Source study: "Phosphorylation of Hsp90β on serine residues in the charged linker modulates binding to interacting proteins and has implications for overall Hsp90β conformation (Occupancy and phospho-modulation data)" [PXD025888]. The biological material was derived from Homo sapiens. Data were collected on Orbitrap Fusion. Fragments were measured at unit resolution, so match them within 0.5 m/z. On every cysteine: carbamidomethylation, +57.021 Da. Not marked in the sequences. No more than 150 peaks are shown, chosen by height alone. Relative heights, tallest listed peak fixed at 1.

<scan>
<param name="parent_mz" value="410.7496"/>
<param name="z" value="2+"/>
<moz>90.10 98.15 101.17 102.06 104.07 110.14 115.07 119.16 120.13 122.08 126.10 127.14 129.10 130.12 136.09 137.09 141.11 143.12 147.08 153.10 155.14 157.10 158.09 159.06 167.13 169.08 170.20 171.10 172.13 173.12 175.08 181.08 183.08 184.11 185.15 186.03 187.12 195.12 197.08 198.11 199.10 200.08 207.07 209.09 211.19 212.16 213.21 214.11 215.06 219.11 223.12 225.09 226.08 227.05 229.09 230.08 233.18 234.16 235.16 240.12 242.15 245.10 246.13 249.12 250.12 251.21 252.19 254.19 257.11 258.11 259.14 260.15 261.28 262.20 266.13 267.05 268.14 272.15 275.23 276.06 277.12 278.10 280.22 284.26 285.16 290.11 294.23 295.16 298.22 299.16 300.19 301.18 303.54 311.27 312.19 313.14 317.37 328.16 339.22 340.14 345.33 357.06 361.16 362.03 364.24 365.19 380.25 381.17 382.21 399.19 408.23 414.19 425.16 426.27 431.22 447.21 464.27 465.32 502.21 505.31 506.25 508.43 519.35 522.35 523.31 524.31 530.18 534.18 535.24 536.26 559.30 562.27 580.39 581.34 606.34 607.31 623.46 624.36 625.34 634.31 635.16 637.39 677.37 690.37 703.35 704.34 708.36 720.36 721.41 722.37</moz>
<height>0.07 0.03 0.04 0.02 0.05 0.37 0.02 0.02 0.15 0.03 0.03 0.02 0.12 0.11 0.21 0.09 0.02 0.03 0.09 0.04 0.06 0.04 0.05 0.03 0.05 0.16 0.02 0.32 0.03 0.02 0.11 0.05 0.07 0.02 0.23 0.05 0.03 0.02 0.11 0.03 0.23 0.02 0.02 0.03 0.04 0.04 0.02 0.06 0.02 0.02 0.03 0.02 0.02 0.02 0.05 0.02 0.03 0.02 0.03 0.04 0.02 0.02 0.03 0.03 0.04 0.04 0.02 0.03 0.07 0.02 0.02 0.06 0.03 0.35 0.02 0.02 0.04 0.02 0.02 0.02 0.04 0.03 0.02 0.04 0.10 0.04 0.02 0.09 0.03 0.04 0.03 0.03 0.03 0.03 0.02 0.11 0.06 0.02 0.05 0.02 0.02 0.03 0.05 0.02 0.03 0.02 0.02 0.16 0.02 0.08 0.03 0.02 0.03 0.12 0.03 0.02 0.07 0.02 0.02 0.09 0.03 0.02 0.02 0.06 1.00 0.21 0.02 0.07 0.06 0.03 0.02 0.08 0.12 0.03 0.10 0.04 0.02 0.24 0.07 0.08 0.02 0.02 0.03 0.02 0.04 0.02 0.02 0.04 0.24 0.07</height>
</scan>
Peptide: VPTPIQR[Label:13C(6)15N(4)] [0.99]
Molecular formula: C30[13C]6H63N7[15N]4O10
Calculated mass: 819.4842 Da
Cleavages seen: 6 of 6
From protein: ATP-dependent RNA helicase DDX54 (DDX54, Q8TDD1)
Measured neutral mass: 819.485 Da
Residues whose order the peaks leave open: none
Ions assigned: a2 = 169.08; y1 = 185.15; b2 = 197.08; y4^2 = 262.20; y2-H2O = 295.16; b3 = 298.22; y2 = 313.14; y3 = 426.27; y4-H2O = 505.31; y4 = 523.31; y4 iso1 = 524.31; y5-H2O = 606.34; y5 = 624.36; y5 iso1 = 625.34; y6 = 721.41; y6 iso1 = 722.37